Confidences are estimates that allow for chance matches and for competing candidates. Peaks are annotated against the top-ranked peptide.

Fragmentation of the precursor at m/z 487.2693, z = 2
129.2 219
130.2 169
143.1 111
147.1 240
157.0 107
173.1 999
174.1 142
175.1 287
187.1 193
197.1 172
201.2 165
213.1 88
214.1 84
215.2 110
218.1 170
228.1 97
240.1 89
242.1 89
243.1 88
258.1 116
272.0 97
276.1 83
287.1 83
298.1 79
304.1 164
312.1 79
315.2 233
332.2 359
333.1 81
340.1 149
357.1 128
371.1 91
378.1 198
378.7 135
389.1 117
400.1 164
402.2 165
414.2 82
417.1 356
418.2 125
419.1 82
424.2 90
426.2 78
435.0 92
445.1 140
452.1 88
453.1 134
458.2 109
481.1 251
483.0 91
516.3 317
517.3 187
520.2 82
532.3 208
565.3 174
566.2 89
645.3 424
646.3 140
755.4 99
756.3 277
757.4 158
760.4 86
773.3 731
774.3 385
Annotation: 173.1 = a2 | 773.3 = y6 | 645.3 = y5 | 774.3 = y6 13C | 417.1 = y3 | 516.3 = y4 | 175.1 = y1 | 756.3 = y6-17 | 201.2 = b2 | 400.1 = y3-17 | 304.1 = y2 | 757.4 = y6-17 13C | 646.3 = y5 13C | 418.2 = y3 13C | 458.2 = b4 | 157.0 = y1-18 | 755.4 = y6-18 | 287.1 = y2-17 | 312.1 = b3-17
Best hit: SIQEVLER, probability 0.99
Modified residues: none
Monoisotopic mass: 972.5240 Da
Precursor error: +0.0 ppm
Intensity explained: 46%
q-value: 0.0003
From protein: DegT/DnrJ/EryC1/StrS aminotransferase (Tery_2694, Q111E1)
Residues: 24-31
Species: Trichodesmium erythraeum
Observed mass: 972.524 Da
Order not shown by the fragments: S1-I2

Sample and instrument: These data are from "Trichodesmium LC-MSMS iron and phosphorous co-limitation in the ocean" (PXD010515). organism=Trichodesmium erythraeum IMS101. Conditions of this sample: strain: IMS101. Protease used: trypsin. Spectra from Orbitrap Fusion. The fragment scans are low resolution (about ±0.5 m/z).